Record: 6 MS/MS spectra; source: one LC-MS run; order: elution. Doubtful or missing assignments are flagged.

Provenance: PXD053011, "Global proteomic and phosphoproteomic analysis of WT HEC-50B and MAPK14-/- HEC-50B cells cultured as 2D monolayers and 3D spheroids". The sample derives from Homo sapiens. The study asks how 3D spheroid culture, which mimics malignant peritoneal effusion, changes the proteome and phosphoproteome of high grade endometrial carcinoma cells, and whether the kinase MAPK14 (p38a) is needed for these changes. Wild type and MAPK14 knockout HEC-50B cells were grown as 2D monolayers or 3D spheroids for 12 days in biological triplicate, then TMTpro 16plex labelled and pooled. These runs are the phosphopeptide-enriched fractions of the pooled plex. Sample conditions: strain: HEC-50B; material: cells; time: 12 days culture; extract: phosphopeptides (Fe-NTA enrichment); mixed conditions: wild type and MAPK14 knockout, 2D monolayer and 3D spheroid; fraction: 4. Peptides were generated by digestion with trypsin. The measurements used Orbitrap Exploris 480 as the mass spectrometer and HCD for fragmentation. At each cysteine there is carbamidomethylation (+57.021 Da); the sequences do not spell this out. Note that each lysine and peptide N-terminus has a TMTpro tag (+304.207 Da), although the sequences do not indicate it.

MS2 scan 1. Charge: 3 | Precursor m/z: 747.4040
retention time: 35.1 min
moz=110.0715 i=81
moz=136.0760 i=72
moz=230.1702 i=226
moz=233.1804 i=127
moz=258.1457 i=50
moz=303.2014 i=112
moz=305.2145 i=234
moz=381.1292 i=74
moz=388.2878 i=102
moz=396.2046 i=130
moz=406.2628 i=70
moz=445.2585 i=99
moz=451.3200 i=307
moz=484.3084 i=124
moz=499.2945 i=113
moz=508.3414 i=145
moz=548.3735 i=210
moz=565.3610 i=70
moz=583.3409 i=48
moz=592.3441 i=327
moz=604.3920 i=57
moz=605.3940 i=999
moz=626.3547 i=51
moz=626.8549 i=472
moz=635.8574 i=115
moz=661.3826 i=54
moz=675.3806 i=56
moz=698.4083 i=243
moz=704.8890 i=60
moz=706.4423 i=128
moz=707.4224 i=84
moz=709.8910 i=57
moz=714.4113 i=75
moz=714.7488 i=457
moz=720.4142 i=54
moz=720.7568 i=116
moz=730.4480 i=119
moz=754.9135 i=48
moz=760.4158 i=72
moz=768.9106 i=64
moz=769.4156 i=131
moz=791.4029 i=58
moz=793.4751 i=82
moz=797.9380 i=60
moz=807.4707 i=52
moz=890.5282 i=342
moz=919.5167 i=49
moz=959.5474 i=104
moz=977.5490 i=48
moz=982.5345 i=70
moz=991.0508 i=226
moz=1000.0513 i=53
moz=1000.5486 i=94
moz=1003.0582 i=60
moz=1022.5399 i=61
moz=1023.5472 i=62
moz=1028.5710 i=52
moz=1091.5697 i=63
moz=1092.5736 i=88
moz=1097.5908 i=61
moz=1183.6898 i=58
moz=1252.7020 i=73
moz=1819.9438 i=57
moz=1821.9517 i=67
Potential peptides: {"TKETDS(+79.97)PSTPGK": "almost certain"}
Protein: Retinoic acid-induced protein 1 (RAI1, Q7Z5J4); Taxon: Homo sapiens
Ions assigned: 303.2014 = y3^2+, 305.2145 = intact tag, 406.2628 = b1, 451.3200 = y1, 484.3084 = b3^2+, 508.3414 = y2, 583.3409 = b5-H2O^2+, 592.3441 = b5^2+, 605.3940 = y3, 626.8549 = b6-H3PO4^2+, 675.3806 = b7-H3PO4^2+, 706.4423 = y4, 714.7488 = p-H3PO4^3+, 769.4156 = b9-H3PO4^2+, 793.4751 = y5, 890.5282 = y6, 959.5474 = y7-H3PO4, 1183.6898 = b5, 1252.7020 = b6-H3PO4

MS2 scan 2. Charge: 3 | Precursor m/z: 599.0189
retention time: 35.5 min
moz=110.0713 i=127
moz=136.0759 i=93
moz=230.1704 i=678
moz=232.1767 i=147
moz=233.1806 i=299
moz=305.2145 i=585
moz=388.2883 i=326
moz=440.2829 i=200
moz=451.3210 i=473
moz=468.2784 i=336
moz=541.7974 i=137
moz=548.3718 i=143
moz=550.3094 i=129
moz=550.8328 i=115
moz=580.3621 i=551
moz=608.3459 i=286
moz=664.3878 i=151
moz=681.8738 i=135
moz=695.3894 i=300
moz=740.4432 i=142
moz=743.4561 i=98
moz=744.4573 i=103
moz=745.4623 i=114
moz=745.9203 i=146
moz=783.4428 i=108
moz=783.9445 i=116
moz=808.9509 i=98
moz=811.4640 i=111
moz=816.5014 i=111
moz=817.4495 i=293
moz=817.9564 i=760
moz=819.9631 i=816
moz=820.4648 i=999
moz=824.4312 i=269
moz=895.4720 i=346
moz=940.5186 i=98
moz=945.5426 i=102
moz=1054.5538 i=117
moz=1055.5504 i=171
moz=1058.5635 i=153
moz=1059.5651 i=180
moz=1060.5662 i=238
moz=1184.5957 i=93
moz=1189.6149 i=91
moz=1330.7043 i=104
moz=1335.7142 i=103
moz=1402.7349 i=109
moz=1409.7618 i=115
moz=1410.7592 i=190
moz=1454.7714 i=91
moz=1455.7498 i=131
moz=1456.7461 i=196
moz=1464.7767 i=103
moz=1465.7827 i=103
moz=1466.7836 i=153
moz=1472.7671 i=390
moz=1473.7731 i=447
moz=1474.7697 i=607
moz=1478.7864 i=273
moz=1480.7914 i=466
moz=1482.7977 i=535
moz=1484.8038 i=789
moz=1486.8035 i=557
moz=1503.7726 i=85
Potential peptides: {"YKAEDEK": "almost certain"}
Protein: Heat shock cognate 71 kDa protein (HSPA8, P11142); Taxon: Homo sapiens
Ions assigned: 136.0759 = imm(Y), 305.2145 = intact tag, 440.2829 = a1, 451.3210 = y1, 468.2784 = b1, 550.8328 = b4^2+, 580.3621 = y2, 608.3459 = b5^2+, 664.3878 = y6^2+, 695.3894 = y3, 824.4312 = y4, 895.4720 = y5

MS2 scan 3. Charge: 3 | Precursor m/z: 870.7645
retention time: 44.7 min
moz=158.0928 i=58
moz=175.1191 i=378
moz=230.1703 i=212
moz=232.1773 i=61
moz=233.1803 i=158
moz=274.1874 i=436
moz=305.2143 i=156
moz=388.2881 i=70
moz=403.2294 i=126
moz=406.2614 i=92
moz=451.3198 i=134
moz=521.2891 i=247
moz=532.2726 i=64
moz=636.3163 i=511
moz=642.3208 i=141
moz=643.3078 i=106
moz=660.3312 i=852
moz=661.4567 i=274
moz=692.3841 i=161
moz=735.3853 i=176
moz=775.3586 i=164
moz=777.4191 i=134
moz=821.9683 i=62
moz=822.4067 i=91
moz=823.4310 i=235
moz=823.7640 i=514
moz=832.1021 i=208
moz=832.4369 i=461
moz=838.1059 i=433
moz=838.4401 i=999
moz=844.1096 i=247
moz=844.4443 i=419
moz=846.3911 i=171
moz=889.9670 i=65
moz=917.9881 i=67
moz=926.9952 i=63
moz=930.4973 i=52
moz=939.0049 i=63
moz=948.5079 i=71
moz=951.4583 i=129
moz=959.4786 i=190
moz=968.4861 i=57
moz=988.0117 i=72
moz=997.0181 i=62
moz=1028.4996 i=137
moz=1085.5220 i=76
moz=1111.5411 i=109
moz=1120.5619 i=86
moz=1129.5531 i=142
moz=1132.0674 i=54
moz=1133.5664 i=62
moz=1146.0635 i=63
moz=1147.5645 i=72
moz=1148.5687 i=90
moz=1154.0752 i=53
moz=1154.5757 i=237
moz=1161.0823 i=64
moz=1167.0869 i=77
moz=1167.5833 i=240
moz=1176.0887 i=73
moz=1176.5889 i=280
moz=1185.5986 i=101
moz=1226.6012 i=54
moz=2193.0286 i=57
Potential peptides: {"TDDVSEKTS(+79.97)LADQEEVR": "highly likely"}
Protein: Phospholipid-transporting ATPase IA (ATP8A1, Q9Y2Q0); Taxon: Homo sapiens
Ions assigned: 158.0928 = y1-NH3, 175.1191 = y1, 274.1874 = y2, 305.2143 = intact tag, 403.2294 = y3, 406.2614 = b1, 521.2891 = b2, 532.2726 = y4, 636.3163 = b3, 642.3208 = y5-H2O, 643.3078 = y5-NH3, 660.3312 = y5, 692.3841 = b7^2+, 735.3853 = b4, 775.3586 = y6, 777.4191 = b9-H3PO4^2+, 838.1059 = p-H3PO4^3+, 838.4401 = p-H3PO4^3+ M+1, 846.3911 = y7, 926.9952 = b12-H3PO4^2+, 939.0049 = y14-H3PO4^2+, 951.4583 = b6, 959.4786 = y8, 1028.4996 = y9-H3PO4, 1129.5531 = y10-H3PO4

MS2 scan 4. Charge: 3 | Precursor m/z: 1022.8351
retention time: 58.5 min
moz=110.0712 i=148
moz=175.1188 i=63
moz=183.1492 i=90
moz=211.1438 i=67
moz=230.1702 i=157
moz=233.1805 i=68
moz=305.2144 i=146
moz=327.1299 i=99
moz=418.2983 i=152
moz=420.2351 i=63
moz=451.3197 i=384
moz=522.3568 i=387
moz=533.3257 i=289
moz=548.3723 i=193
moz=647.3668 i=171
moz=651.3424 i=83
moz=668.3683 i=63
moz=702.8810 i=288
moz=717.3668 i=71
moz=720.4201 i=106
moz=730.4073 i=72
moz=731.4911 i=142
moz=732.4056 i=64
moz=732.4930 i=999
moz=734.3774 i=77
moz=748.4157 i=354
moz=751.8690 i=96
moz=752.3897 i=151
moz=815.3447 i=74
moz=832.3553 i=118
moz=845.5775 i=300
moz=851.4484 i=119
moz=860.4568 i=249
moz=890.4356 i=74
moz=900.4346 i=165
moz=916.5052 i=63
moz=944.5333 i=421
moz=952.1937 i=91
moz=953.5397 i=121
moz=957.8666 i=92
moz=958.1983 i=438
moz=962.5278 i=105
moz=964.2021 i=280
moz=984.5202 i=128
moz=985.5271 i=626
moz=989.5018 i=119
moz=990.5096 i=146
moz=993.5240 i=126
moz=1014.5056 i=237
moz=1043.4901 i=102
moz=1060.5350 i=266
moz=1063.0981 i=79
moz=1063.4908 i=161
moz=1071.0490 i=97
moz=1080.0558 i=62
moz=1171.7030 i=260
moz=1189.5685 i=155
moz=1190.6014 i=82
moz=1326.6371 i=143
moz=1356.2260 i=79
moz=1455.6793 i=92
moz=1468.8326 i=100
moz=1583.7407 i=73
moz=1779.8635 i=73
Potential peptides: {"S(+79.97)YNTPLLNPVQEHEAEGAAAGGTSIR": "highly likely", "SYNT(+79.97)PLLNPVQEHEAEGAAAGGTSIR": "less likely"}
Protein: Proline-rich protein 5 (PRR5, P85299); Taxon: Homo sapiens
Ions assigned (first sequence): 110.0712 = imm(H), 175.1188 = y1, 305.2144 = intact tag, 651.3424 = b3-H3PO4, 732.4056 = y8, 752.3897 = b4-H3PO4, 832.3553 = b4-H2O, 860.4568 = y10, 890.4356 = y18^2+, 962.5278 = b6-H3PO4, 989.5018 = y11, 990.5096 = b15-H3PO4^2+, 1060.5350 = y12, 1189.5685 = y13, 1326.6371 = y14, 1455.6793 = y15, 1583.7407 = y16, 1779.8635 = y18

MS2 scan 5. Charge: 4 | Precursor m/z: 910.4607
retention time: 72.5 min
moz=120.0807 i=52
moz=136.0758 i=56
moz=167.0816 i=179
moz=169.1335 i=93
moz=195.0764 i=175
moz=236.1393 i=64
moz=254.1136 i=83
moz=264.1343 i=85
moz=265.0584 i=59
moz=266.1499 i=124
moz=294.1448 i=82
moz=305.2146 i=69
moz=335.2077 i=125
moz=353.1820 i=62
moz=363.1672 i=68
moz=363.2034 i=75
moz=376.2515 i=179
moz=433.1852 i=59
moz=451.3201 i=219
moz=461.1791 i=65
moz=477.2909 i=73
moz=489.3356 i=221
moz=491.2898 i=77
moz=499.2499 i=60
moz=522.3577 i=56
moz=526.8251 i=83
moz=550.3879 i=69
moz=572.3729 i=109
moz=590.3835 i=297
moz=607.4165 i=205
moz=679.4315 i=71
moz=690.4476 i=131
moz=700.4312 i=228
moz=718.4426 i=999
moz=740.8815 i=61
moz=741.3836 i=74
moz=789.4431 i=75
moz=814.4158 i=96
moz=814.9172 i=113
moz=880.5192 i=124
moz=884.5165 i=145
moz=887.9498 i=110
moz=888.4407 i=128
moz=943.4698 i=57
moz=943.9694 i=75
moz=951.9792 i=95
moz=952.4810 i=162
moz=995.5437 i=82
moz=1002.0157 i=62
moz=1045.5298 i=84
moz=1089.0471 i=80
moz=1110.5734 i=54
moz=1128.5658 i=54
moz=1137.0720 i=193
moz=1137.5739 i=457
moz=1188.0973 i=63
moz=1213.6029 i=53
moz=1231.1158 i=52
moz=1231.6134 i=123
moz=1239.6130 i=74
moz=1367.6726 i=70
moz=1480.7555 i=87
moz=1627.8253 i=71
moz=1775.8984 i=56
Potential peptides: {"ALTQPS(+79.97)PVSTPSSVQFFLQEDDSADRK": "highly likely"}
Protein: Anion exchange protein 2 (SLC4A2, P04920); Taxon: Homo sapiens
Ions assigned: 120.0807 = imm(F), 265.0584 = PS(+79.97) internal, 305.2146 = intact tag, 376.2515 = b1, 451.3201 = y1, 461.1791 = PS(+79.97)PV internal, 489.3356 = b2, 499.2499 = PSSVQ internal, 572.3729 = b3-H2O, 590.3835 = b3, 607.4165 = y2, 690.4476 = a4, 700.4312 = b4-H2O, 718.4426 = b4, 740.8815 = y10^2+, 741.3836 = y10^2+ M+1, 814.4158 = y11^2+, 814.9172 = y11^2+ M+1, 880.5192 = y5, 884.5165 = b6-H3PO4, 887.9498 = y12^2+, 943.4698 = y13-NH3^2+, 943.9694 = y13-NH3^2+ M+1, 951.9792 = y13^2+, 952.4810 = y13^2+ M+1, 995.5437 = y6, 1110.5734 = y7, 1128.5658 = y17-NH3^2+, 1137.0720 = y17^2+, 1137.5739 = y17^2+ M+1, 1231.1158 = y19^2+, 1231.6134 = y19^2+ M+1, 1239.6130 = y8, 1367.6726 = y9, 1480.7555 = y10, 1627.8253 = y11

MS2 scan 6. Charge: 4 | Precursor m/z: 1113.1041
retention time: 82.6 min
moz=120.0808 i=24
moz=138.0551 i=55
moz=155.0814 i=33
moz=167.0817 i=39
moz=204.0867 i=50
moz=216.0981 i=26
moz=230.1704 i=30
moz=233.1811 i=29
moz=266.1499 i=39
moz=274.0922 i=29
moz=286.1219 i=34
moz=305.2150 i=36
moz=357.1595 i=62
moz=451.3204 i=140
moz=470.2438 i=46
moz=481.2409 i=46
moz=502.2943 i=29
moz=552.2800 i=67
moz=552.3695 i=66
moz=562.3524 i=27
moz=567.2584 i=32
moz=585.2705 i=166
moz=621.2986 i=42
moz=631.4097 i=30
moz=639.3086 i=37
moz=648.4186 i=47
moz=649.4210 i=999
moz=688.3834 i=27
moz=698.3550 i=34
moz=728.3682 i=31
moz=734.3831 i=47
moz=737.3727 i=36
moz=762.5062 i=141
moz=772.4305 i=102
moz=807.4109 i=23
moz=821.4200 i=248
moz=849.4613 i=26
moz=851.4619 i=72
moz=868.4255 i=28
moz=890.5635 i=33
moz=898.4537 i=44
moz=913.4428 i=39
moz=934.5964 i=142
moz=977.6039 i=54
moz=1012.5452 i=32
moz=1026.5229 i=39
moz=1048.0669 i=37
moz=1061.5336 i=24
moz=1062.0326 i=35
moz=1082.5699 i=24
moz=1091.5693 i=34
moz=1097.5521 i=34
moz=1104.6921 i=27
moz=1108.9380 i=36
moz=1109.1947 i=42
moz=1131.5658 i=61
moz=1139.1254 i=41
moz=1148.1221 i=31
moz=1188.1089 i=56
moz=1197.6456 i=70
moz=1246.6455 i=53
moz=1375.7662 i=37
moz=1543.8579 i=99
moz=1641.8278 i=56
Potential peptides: {"AGS(+79.97)KPPSCPAPGPTGAASIVPSVPGMALDLSQIPTK": "more likely than not", "AGSKPPS(+79.97)CPAPGPTGAASIVPSVPGMALDLSQIPTK": "less likely"}
Protein: 2'-5'-oligoadenylate synthase 3 (OAS3, Q9Y6K5); Taxon: Homo sapiens
Ions assigned (first sequence): 155.0814 = PG internal, 216.0981 = SQ internal, 266.1499 = PAP internal, 286.1219 = PGM internal, 305.2150 = intact tag, 357.1595 = PGMA internal, 451.3204 = y1, 470.2438 = PGMAL internal, 481.2409 = PGPTGA internal, 502.2943 = b3-H3PO4, 552.3695 = y2, 585.2705 = PGMALD internal, 631.4097 = y3-H2O, 649.4210 = y3, 688.3834 = b8-H3PO4^2+, 728.3682 = b8-H2O^2+, 737.3727 = b8^2+, 762.5062 = y4, 772.4305 = b10-H3PO4^2+, 821.4200 = b10^2+, 849.4613 = b12-H3PO4^2+, 890.5635 = y5, 898.4537 = b12^2+, 934.5964 = b4-H3PO4, 977.6039 = y6, 1012.5452 = b16-H3PO4^2+, 1048.0669 = b17-H3PO4^2+, 1061.5336 = b16^2+, 1062.0326 = b16^2+ M+1, 1091.5693 = b18-H3PO4^2+, 1131.5658 = b18-H2O^2+, 1148.1221 = b19-H3PO4^2+, 1188.1089 = b19-H2O^2+, 1197.6456 = b20-H3PO4^2+, 1246.6455 = b20^2+, 1375.7662 = b8-H3PO4, 1543.8579 = b10-H3PO4, 1641.8278 = b10